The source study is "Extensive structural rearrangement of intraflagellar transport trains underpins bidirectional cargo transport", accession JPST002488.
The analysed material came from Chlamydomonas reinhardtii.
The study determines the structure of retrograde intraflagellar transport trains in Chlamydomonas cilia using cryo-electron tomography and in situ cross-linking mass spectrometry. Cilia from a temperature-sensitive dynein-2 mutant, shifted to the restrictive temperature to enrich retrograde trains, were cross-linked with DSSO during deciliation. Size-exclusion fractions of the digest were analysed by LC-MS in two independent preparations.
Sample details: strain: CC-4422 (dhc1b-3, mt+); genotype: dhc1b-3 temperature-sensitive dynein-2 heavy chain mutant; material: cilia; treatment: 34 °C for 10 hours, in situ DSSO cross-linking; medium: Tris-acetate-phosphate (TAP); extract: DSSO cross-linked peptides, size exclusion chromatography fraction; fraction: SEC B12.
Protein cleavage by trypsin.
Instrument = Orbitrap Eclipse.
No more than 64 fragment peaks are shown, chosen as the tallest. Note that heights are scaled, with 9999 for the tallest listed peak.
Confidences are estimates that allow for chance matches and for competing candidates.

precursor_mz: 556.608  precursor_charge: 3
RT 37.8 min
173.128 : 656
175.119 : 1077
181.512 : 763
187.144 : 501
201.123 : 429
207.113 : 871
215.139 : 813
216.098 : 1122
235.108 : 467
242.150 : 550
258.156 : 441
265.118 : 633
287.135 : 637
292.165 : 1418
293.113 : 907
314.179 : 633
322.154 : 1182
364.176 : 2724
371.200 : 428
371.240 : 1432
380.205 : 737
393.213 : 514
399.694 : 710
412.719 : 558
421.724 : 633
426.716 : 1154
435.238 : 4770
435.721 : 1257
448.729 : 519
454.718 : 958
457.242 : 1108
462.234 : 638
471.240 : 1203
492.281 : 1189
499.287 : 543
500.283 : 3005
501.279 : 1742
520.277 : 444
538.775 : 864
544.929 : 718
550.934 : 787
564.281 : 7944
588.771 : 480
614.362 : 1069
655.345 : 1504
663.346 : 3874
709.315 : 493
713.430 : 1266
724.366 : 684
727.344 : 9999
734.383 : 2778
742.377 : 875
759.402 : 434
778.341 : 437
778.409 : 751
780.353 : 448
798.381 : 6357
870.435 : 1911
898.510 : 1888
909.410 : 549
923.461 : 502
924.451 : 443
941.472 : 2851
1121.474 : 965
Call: YKTVYSQAYELM(+15.99)R
Conf.: confident, 99%
Modifications: oxidation on M12
Theoretical neutral mass: 1666.8025 Da
Matched intensity: 79%
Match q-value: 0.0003
Protein: SAM domain-containing protein (CHLRE_10g419950v5, A0A2K3D937)
Position in protein: 360-372
Protein's organism: Chlamydomonas reinhardtii
Fragment annotation:
173.128 : 656 internal TV-28
175.119 : 1077 y(1)
181.512 : 763 unknown
187.144 : 501 unknown
201.123 : 429 internal TV
207.113 : 871 internal AY-28
215.139 : 813 unknown
216.098 : 1122 internal SQ
235.108 : 467 internal AY
242.150 : 550 unknown
258.156 : 441 y(2)-64
265.118 : 633 internal YE-28
287.135 : 637 internal SQA
292.165 : 1418 b(2)
293.113 : 907 internal YE
314.179 : 633 unknown
322.154 : 1182 y(2)
364.176 : 2724 y(5)^2+
371.200 : 428 unknown
371.240 : 1432 y(3)-64
380.205 : 737 unknown
393.213 : 514 b(3)
399.694 : 710 y(6)^2+
412.719 : 558 unknown
421.724 : 633 unknown
426.716 : 1154 b(7)-18^2+
435.238 : 4770 y(3)
435.721 : 1257 b(7)^2+
448.729 : 519 unknown
454.718 : 958 y(7)-18^2+
457.242 : 1108 unknown
462.234 : 638 b(8)-18^2+
471.240 : 1203 b(8)^2+
492.281 : 1189 b(4)
499.287 : 543 unknown
500.283 : 3005 y(4)-64
501.279 : 1742 unknown
520.277 : 444 unknown
538.775 : 864 unknown
544.929 : 718 unknown
550.934 : 787 precursor-17^3+
564.281 : 7944 y(4)
588.771 : 480 y(9)^2+
614.362 : 1069 unknown
655.345 : 1504 b(5)
663.346 : 3874 y(5)-64
709.315 : 493 unknown
713.430 : 1266 unknown
724.366 : 684 b(6)-18
727.344 : 9999 y(5)
734.383 : 2778 y(6)-64
742.377 : 875 b(6)
759.402 : 434 unknown
778.341 : 437 unknown
778.409 : 751 unknown
780.353 : 448 unknown
798.381 : 6357 y(6)
870.435 : 1911 b(7)
898.510 : 1888 unknown
909.410 : 549 y(7)-17
923.461 : 502 b(8)-18
924.451 : 443 b(8)-17
941.472 : 2851 b(8)
1121.474 : 965 unknown